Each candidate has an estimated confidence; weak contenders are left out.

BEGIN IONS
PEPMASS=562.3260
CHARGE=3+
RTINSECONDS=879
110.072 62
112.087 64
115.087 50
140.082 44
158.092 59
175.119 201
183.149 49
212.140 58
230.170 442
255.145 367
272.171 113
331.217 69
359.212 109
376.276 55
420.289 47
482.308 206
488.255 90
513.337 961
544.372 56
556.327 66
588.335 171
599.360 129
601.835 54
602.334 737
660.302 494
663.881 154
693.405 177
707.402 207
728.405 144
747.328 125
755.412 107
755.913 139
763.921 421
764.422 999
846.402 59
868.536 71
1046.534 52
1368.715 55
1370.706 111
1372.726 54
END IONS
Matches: {"[TMT6plex]-EEGDSVK[TMT6plex]PLPR": "very high"}
Modified residues: a TMT 6/10/11-plex tag on the N-terminus and a TMT 6/10/11-plex tag on K7
Molecular formula: C68[13C]8H127N17[15N]2O23
Precursor error: +0.0 ppm
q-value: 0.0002
Precursor neutral mass: 1683.956 Da
Order taken from the database: G3-D4, P8-L9
Annotated peaks: 175.119 (y1), 272.171 (y2), 482.308 (y4), 420.289 (y5++), 513.337 (y7++), 599.360 (y9++), 663.881 (y10++), 359.212 (b1), 488.255 (b2), 660.302 (b4), 747.328 (b5), 846.402 (b6), 602.334 (b7++), 707.402 (b9++), 158.092 (y1-NH3), 255.145 (y2-NH3), 331.217 (a1), 556.327 (precursor-H2O+++), 112.087 (immonium R-NH3), 230.170 (whole tag)

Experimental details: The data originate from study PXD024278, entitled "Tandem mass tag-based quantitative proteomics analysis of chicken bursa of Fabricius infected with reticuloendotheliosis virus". The sample derives from Gallus gallus. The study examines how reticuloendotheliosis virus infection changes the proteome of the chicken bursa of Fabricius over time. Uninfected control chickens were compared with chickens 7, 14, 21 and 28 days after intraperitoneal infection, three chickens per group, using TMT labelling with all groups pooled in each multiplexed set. Recorded for this sample: strain: specific-pathogen-free chicken; material: bursa of Fabricius; fraction: 5. Cleavage enzyme: trypsin. Data were collected with HCD fragmentation on Q Exactive Plus.